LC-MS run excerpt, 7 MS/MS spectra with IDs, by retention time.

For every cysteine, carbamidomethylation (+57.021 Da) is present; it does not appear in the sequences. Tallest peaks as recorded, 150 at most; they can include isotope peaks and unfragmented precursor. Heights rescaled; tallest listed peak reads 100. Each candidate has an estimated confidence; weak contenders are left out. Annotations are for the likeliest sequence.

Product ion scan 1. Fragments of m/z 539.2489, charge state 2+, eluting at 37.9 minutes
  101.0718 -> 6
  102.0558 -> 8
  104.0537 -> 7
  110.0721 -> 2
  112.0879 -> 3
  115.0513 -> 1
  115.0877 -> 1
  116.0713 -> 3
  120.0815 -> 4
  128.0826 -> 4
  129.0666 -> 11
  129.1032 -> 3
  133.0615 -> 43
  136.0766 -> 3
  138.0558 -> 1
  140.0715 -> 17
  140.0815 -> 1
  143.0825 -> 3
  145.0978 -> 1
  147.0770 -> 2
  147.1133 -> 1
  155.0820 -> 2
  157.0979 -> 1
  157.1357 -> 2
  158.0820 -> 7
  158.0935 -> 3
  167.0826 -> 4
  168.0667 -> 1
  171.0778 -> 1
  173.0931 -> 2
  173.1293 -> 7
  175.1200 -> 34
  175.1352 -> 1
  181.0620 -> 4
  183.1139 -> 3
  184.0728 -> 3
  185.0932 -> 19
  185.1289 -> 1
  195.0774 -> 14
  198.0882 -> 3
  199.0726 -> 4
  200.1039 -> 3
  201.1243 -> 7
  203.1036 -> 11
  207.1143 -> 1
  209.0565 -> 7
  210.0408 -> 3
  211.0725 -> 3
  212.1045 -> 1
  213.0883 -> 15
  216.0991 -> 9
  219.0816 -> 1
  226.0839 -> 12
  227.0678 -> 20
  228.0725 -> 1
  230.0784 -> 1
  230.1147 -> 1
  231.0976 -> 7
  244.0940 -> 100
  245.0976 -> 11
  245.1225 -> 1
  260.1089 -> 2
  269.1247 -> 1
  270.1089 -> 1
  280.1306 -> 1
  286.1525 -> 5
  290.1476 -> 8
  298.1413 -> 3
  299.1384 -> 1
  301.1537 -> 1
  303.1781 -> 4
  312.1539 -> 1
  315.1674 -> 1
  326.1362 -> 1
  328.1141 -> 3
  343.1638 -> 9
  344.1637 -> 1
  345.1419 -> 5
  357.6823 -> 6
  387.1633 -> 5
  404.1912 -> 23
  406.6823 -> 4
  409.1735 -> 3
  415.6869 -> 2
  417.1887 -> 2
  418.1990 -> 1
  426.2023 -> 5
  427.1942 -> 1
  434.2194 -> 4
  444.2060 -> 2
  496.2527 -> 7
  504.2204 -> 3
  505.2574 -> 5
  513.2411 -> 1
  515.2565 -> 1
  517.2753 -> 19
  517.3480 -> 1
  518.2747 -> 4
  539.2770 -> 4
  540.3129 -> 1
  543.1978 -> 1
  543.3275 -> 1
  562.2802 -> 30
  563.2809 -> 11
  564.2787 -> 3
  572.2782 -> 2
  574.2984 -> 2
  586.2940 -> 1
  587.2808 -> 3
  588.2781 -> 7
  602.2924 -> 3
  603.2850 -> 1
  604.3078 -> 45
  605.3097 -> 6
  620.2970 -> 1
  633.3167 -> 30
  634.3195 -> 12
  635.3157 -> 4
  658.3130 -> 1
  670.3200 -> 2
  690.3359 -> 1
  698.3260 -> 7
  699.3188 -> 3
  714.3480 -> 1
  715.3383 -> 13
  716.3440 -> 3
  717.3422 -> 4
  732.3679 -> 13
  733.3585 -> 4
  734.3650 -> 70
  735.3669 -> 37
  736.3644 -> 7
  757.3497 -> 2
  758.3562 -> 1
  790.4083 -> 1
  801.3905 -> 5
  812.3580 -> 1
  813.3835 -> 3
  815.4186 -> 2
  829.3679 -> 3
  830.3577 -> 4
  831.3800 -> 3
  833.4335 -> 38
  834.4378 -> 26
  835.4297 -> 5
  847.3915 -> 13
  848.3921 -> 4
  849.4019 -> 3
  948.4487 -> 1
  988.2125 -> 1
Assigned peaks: 101.0718 -> immonium Q, 104.0537 -> immonium M, 112.0879 -> immonium R-NH3, 129.0666 -> int(AG), 145.0978 -> int(TA-CO), 155.0820 -> int(TA-H2O), 158.0935 -> y1-NH3+, 173.0931 -> int(TA), 173.1293 -> int(VT-CO), 175.1200 -> y1+, 183.1139 -> int(VT-H2O), 200.1039 -> int(AGA), 201.1243 -> int(VT), 212.1045 -> int(TAG-H2O), 216.0991 -> a2+, 226.0839 -> b2-H2O+, 227.0678 -> b2-NH3+, 228.0725 -> b2-NH3+ isotope, 230.1147 -> int(TAG), 244.0940 -> b2+, 245.0976 -> b2+ isotope, 260.1089 -> int(MQ), 286.1525 -> y2-NH3+, 301.1537 -> int(TAGA), 303.1781 -> y2+, 315.1674 -> a3+, 326.1362 -> b3-NH3+, 343.1638 -> b3+, 344.1637 -> b3+ isotope, 417.1887 -> y3-NH3+, 426.2023 -> b4-H2O+, 434.2194 -> y3+, 444.2060 -> b4+, 505.2574 -> y4+, 562.2802 -> y5+, 563.2809 -> y5+ isotope, 564.2787 -> y5+ 2nd isotope, 633.3167 -> y6+, 634.3195 -> y6+ isotope, 717.3422 -> y7-NH3+, 734.3650 -> y7+, 735.3669 -> y7+ isotope, 736.3644 -> y7+ 2nd isotope, 815.4186 -> y8-H2O+, 833.4335 -> y8+, 834.4378 -> y8+ isotope
Hits:
1. DQVTAGAMQR selected as M+1 | 90%

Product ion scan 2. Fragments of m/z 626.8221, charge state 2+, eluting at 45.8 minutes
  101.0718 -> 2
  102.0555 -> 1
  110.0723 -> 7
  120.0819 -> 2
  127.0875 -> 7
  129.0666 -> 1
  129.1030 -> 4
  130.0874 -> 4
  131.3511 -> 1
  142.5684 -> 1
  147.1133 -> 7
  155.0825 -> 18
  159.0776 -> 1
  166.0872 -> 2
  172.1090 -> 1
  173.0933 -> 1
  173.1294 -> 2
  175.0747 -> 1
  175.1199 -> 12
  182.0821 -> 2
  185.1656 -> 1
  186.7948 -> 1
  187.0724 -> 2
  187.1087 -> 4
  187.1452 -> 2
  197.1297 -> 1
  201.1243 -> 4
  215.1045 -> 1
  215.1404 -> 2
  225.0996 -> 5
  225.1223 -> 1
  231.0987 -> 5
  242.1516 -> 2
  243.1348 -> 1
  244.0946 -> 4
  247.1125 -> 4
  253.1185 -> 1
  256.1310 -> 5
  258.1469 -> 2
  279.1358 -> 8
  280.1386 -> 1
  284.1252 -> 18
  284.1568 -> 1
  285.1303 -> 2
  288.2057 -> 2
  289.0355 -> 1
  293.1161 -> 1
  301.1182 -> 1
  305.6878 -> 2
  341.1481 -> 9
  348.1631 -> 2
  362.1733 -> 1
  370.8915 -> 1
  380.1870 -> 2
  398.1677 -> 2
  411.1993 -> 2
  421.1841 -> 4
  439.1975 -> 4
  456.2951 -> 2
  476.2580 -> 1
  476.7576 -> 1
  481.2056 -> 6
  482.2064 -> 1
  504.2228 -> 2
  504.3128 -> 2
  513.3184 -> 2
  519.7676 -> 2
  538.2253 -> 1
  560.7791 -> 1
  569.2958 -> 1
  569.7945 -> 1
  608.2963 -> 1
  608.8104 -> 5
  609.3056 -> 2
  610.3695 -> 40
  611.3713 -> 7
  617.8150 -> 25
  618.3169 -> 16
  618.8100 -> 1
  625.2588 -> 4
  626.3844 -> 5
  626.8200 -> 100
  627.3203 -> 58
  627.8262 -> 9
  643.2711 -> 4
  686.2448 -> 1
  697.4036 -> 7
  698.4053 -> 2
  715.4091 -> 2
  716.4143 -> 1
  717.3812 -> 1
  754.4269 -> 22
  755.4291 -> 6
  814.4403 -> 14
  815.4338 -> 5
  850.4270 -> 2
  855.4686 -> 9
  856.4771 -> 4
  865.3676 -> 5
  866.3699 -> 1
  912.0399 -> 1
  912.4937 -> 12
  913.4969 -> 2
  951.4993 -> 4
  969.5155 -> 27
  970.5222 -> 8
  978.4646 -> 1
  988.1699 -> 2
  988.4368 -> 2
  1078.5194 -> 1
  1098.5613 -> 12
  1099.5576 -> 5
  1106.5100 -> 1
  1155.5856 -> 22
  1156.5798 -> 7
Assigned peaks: 102.0555 -> immonium E, 127.0875 -> a2+, 155.0825 -> b2+, 159.0776 -> int(GT), 175.1199 -> y1+, 187.0724 -> int(GE), 244.0946 -> int(GEG), 256.1310 -> a3+, 284.1252 -> b3+, 285.1303 -> b3+ isotope, 288.2057 -> y2+, 301.1182 -> int(GEGG), 341.1481 -> b4+, 398.1677 -> b5+, 456.2951 -> y4+, 476.2580 -> y11-H2O++, 476.7576 -> y11-H2O++ isotope, 481.2056 -> b6-H2O+, 482.2064 -> b6-H2O+ isotope, 513.3184 -> y5+, 538.2253 -> b7-H2O+, 610.3695 -> y6+, 611.3713 -> y6+ isotope, 617.8150 -> precursor-H2O++, 618.3169 -> precursor-H2O++ isotope, 626.8200 -> precursor++, 627.3203 -> precursor++ isotope, 627.8262 -> precursor++ 2nd isotope, 643.2711 -> b8+, 697.4036 -> y7+, 698.4053 -> y7+ isotope, 754.4269 -> y8+, 755.4291 -> y8+ isotope, 855.4686 -> y9+, 856.4771 -> y9+ isotope, 912.4937 -> y10+, 913.4969 -> y10+ isotope, 951.4993 -> y11-H2O+, 969.5155 -> y11+, 970.5222 -> y11+ isotope, 1078.5194 -> b13+, 1098.5613 -> y12+, 1099.5576 -> y12+ isotope, 1155.5856 -> y13+, 1156.5798 -> y13+ isotope
Hits:
1. PGEGGTGSPGPALR | 99%

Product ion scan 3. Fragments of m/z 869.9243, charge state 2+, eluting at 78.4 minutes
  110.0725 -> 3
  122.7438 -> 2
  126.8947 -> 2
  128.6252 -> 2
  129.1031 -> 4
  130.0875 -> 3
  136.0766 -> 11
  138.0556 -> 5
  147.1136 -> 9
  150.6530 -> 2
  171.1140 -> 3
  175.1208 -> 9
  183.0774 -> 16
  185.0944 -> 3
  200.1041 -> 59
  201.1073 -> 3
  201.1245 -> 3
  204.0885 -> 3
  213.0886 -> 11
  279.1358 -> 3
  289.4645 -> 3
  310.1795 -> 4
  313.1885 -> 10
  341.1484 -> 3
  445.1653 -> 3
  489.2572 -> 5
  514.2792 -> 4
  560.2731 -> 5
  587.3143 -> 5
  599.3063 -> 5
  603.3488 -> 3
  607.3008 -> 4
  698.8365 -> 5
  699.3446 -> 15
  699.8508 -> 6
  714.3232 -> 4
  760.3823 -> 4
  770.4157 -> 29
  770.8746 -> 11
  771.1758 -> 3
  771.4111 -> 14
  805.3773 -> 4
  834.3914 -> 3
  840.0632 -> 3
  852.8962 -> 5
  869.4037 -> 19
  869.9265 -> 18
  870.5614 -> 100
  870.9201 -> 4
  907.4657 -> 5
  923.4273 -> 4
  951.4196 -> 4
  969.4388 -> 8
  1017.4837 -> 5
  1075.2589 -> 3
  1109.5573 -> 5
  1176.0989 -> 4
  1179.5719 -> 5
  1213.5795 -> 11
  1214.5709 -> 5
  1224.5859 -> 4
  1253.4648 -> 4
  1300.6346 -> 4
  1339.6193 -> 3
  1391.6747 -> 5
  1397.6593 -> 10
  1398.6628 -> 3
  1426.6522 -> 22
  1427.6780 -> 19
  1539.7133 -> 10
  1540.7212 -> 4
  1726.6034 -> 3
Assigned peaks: 110.0725 -> immonium H, 129.1031 -> y1-H2O+, 130.0875 -> y1-NH3+, 136.0766 -> immonium Y, 147.1136 -> y1+, 183.0774 -> b2-NH3+, 200.1041 -> b2+, 201.1073 -> b2+ isotope, 201.1245 -> int(IS), 310.1795 -> y2+, 313.1885 -> b3+, 560.2731 -> y4+, 770.4157 -> y6+, 834.3914 -> y14++, 907.4657 -> y7+, 951.4196 -> b9-H2O+, 969.4388 -> b9+, 1109.5573 -> y9+, 1179.5719 -> b11+, 1224.5859 -> y10+, 1339.6193 -> y11+, 1426.6522 -> y12+, 1539.7133 -> y13+, 1540.7212 -> y13+ isotope
Hits:
1. AQISDDTTHPISYYK | 99%

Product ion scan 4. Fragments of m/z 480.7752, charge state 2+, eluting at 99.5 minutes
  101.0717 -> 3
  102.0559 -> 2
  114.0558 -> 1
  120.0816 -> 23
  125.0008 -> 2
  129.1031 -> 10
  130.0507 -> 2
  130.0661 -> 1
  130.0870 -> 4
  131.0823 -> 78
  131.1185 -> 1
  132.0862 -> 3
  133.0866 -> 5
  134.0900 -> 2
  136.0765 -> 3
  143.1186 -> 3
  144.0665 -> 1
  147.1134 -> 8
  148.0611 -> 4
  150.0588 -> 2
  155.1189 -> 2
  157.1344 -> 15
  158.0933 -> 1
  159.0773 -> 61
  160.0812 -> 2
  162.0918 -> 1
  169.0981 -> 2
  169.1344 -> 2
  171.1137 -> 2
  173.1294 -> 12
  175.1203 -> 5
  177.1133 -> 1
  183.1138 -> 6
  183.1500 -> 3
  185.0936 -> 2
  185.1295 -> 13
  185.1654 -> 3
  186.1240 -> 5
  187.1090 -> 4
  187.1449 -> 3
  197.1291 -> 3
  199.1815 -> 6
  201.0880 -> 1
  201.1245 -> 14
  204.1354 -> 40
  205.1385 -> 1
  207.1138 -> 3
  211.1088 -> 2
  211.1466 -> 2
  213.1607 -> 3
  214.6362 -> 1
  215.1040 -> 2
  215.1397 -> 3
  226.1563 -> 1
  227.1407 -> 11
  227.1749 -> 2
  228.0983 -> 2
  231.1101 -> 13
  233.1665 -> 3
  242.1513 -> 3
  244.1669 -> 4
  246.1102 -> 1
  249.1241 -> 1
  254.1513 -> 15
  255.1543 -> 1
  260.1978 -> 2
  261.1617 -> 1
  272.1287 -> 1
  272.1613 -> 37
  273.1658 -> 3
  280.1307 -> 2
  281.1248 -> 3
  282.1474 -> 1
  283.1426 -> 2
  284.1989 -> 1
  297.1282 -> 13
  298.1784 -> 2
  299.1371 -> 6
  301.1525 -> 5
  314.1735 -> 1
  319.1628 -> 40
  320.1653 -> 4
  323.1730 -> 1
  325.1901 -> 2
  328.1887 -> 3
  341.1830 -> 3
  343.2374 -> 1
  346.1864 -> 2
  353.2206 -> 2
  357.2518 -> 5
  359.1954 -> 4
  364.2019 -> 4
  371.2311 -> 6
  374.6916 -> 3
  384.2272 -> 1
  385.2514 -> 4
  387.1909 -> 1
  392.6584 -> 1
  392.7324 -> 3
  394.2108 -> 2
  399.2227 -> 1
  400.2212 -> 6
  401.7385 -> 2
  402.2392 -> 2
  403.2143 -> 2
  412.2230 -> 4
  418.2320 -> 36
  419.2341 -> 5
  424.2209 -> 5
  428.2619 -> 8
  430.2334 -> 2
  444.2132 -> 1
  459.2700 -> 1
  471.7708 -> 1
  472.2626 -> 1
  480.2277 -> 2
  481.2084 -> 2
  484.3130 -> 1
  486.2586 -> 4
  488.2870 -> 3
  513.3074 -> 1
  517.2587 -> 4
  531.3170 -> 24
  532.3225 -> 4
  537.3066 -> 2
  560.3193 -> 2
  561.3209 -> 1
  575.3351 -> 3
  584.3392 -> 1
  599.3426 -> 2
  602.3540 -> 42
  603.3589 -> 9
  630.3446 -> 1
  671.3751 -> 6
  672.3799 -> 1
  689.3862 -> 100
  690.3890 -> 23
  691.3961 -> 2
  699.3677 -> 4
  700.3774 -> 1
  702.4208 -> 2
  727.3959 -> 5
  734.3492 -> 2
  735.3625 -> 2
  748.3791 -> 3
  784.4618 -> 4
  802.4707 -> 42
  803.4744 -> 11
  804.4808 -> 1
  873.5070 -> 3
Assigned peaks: 129.1031 -> y1-H2O+, 130.0870 -> y1-NH3+, 131.0823 -> a2+, 132.0862 -> a2+ isotope, 147.1134 -> y1+, 157.1344 -> int(AL-CO), 159.0773 -> b2+, 160.0812 -> b2+ isotope, 173.1294 -> int(LS-CO), 183.1138 -> int(LS-H2O), 185.1295 -> int(AL), 185.1654 -> int(IV-CO), 186.1240 -> y2-H2O+, 187.1090 -> y2-NH3+, 201.1245 -> int(LS), 204.1354 -> y2+, 205.1385 -> y2+ isotope, 213.1607 -> int(IV), 215.1040 -> int(VN(deam)), 244.1669 -> a3+, 254.1513 -> b3-H2O+, 255.1543 -> b3-H2O+ isotope, 272.1613 -> b3+, 273.1658 -> b3+ isotope, 284.1989 -> int(AIV), 301.1525 -> y3-H2O+, 319.1628 -> y3+, 320.1653 -> y3+ isotope, 328.1887 -> int(IVN(deam)), 341.1830 -> b4-H2O+, 359.1954 -> b4+, 371.2311 -> int(SAIV), 392.7324 -> y8-H2O++, 399.2227 -> int(AIVN(deam)), 400.2212 -> y4-H2O+, 401.7385 -> y8++, 402.2392 -> a5+, 412.2230 -> b5-H2O+, 418.2320 -> y4+, 419.2341 -> y4+ isotope, 430.2334 -> b5+, 471.7708 -> precursor-H2O++, 472.2626 -> precursor-NH3++, 531.3170 -> y5+, 532.3225 -> y5+ isotope, 602.3540 -> y6+, 603.3589 -> y6+ isotope, 671.3751 -> y7-H2O+, 672.3799 -> y7-H2O+ isotope, 689.3862 -> y7+, 690.3890 -> y7+ isotope, 691.3961 -> y7+ 2nd isotope, 784.4618 -> y8-H2O+, 802.4707 -> y8+, 803.4744 -> y8+ isotope, 804.4808 -> y8+ 2nd isotope, 873.5070 -> y9+
Hits:
1. SALSAIVN(deam)GK | 99%

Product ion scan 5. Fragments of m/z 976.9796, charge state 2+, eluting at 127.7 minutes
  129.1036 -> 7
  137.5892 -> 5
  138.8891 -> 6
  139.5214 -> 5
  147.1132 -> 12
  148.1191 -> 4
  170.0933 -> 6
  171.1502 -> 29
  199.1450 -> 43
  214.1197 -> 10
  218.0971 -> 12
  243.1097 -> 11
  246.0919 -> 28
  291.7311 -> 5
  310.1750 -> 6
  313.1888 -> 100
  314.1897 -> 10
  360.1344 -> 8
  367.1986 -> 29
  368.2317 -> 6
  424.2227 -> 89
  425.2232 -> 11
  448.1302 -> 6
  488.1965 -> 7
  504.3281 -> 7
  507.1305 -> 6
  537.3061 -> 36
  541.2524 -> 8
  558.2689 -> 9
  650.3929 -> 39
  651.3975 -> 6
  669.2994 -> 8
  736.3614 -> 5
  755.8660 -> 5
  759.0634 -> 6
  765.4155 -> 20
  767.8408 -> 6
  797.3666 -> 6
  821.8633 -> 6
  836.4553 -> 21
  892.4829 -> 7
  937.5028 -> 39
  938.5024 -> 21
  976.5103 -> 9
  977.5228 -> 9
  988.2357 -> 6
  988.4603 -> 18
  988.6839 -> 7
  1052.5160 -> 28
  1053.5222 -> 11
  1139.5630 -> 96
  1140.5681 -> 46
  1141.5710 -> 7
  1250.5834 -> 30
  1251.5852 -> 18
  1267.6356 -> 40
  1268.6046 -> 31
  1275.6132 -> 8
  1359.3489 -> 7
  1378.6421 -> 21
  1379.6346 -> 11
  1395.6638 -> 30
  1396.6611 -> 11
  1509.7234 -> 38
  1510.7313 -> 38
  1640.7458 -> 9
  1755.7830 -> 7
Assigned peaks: 129.1036 -> y1-H2O+, 147.1132 -> y1+, 171.1502 -> a2+, 199.1450 -> b2+, 214.1197 -> int(VN), 218.0971 -> int(NM-CO), 243.1097 -> int(NQ), 246.0919 -> int(NM), 310.1750 -> y2+, 313.1888 -> b3+, 314.1897 -> b3+ isotope, 360.1344 -> int(NMN), 367.1986 -> y3+, 424.2227 -> y4+, 425.2232 -> y4+ isotope, 488.1965 -> int(NMNQ), 537.3061 -> y5+, 541.2524 -> b5-NH3+, 558.2689 -> b5+, 650.3929 -> y6+, 651.3975 -> y6+ isotope, 669.2994 -> b6-NH3+, 765.4155 -> y7+, 797.3666 -> b7-NH3+, 836.4553 -> y8+, 937.5028 -> y9+, 938.5024 -> y9+ isotope, 1052.5160 -> y10+, 1053.5222 -> y10+ isotope, 1139.5630 -> y11+, 1140.5681 -> y11+ isotope, 1141.5710 -> y11+ 2nd isotope, 1250.5834 -> y12-NH3+, 1251.5852 -> y12-NH3+ isotope, 1267.6356 -> y12+, 1378.6421 -> y13-NH3+, 1379.6346 -> y13-NH3+ isotope, 1395.6638 -> y13+, 1396.6611 -> y13+ isotope, 1509.7234 -> y14+, 1510.7313 -> y14+ isotope, 1640.7458 -> y15+
Hits:
1. VVNMNQQSDTADLLGGYK | 99%

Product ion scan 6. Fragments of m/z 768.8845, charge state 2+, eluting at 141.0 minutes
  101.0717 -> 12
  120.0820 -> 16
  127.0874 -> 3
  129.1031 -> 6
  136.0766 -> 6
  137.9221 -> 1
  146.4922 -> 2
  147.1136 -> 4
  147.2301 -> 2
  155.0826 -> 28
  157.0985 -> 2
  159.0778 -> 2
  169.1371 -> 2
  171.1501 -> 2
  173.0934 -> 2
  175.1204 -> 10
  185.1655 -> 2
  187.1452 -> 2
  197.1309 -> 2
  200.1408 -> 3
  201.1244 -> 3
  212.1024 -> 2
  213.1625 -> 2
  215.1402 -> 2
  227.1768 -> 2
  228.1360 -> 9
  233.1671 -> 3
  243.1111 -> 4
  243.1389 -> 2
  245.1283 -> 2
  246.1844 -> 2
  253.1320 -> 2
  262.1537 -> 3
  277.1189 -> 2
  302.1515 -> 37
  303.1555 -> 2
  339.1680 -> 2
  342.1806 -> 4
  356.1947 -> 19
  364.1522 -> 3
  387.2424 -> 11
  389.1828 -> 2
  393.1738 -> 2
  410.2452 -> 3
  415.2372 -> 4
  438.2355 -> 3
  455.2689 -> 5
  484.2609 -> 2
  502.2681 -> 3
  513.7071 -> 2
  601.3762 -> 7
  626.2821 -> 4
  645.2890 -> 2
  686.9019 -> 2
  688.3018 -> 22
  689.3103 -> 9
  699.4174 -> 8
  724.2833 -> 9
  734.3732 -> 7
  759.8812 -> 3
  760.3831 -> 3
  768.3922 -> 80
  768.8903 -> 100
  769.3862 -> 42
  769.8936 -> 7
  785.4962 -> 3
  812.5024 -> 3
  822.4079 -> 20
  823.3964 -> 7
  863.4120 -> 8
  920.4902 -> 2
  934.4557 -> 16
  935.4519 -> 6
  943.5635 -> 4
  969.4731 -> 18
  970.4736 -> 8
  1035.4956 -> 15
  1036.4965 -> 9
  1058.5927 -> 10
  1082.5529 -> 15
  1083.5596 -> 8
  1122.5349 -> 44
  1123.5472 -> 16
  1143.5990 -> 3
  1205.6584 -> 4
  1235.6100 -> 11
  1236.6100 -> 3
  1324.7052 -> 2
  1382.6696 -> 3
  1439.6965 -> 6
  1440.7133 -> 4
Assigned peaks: 120.0820 -> immonium F, 127.0874 -> a2+, 155.0826 -> b2+, 173.0934 -> int(TA), 175.1204 -> y1+, 187.1452 -> int(TL-CO), 197.1309 -> int(TL-H2O), 201.1244 -> int(LS), 215.1402 -> int(TL), 245.1283 -> y2-NH3+, 262.1537 -> y2+, 302.1515 -> b3+, 303.1555 -> b3+ isotope, 387.2424 -> a4+, 415.2372 -> b4+, 484.2609 -> b5-H2O+, 502.2681 -> b5+, 734.3732 -> y6+, 759.8812 -> precursor-H2O++, 760.3831 -> precursor-H2O++ isotope, 768.8903 -> precursor++, 769.3862 -> precursor++ isotope, 769.8936 -> precursor++ 2nd isotope, 863.4120 -> y7+, 934.4557 -> y8+, 935.4519 -> y8+ isotope, 1035.4956 -> y9+, 1036.4965 -> y9+ isotope, 1122.5349 -> y10+, 1123.5472 -> y10+ isotope, 1235.6100 -> y11+, 1236.6100 -> y11+ isotope, 1382.6696 -> y12+, 1439.6965 -> y13+
Hits:
1. PGFLSTAEEETLSR | 99%

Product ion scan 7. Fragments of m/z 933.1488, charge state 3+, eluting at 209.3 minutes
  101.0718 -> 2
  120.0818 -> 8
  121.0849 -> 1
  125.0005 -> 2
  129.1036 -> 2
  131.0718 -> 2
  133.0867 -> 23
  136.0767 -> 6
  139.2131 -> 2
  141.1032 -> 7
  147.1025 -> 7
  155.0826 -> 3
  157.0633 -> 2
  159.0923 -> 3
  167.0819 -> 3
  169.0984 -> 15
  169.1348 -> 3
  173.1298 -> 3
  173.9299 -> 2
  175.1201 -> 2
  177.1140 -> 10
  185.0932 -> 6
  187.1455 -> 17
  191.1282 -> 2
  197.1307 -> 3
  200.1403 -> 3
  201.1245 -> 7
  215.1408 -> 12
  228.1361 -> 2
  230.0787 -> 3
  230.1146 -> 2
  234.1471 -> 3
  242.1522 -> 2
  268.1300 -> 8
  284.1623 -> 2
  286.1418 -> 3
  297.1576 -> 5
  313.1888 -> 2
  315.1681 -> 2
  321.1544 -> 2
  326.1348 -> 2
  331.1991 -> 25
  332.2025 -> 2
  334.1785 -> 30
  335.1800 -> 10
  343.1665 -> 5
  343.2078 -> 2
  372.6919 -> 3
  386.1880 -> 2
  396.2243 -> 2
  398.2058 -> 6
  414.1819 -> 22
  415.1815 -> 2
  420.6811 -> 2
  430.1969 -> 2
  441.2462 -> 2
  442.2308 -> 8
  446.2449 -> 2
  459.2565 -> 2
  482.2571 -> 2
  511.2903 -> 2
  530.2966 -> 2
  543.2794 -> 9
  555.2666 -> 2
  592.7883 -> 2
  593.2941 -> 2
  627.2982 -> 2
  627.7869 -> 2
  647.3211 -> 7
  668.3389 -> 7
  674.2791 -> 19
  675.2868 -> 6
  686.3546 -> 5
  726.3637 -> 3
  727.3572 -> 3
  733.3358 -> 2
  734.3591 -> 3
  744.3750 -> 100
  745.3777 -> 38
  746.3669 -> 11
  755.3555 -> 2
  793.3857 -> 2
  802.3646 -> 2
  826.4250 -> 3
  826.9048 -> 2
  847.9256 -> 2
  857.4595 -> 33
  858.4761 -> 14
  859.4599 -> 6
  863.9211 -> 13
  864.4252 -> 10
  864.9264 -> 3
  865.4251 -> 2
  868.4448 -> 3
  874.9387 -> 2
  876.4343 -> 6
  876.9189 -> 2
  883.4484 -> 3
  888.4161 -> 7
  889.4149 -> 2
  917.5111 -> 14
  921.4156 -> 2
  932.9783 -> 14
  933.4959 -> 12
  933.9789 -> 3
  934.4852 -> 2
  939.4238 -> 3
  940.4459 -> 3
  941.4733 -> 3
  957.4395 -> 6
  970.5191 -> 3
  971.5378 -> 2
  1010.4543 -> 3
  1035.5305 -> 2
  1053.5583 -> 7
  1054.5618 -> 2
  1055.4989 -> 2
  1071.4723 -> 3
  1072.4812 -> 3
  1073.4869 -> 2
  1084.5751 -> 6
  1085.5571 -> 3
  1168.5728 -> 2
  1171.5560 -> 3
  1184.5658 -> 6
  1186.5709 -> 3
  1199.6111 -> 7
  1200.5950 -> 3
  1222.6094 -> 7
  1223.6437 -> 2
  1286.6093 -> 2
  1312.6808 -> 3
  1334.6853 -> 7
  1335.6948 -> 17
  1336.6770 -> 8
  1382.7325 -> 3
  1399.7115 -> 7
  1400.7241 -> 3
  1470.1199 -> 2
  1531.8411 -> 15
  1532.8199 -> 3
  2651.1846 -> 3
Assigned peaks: 101.0718 -> immonium Q, 129.1036 -> y1-H2O+, 159.0923 -> immonium W, 187.1455 -> a2+, 197.1307 -> b2-H2O+, 215.1408 -> b2+, 234.1471 -> y2+, 268.1300 -> int(PST-H2O), 284.1623 -> int(PSV), 286.1418 -> int(PST), 297.1576 -> int(NIS-H2O), 313.1888 -> y3-H2O+, 315.1681 -> int(NIS), 331.1991 -> y3+, 332.2025 -> y3+ isotope, 372.6919 -> y7++, 398.2058 -> int(PSVN), 414.1819 -> int(PGMQ), 415.1815 -> int(PGMQ) isotope, 430.1969 -> int(SLDN), 441.2462 -> y4-H2O+, 442.2308 -> y4-NH3+, 459.2565 -> y4+, 482.2571 -> b5-H2O+, 511.2903 -> int(PSVNI), 647.3211 -> y6+, 668.3389 -> b6-H2O+, 674.2791 -> int(PSTWSD), 675.2868 -> int(PSTWSD) isotope, 686.3546 -> b6+, 726.3637 -> y7-H2O+, 727.3572 -> y7-NH3+, 744.3750 -> y7+, 745.3777 -> y7+ isotope, 857.4595 -> y8+, 888.4161 -> b8+, 889.4149 -> b8+ isotope, 1084.5751 -> y10+, 1171.5560 -> b11+, 1199.6111 -> y11+, 1312.6808 -> y12+, 1399.7115 -> y13+, 1400.7241 -> y13+ isotope
Hits:
1. TLPSTWSDPSVNISLDNLLPGMQPSK | 99%

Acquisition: The sample under study is from Homo sapiens. Sample details: method: Q Exactive, LC-MS/MS. enzyme=trypsin. Ions fragmented via HCD.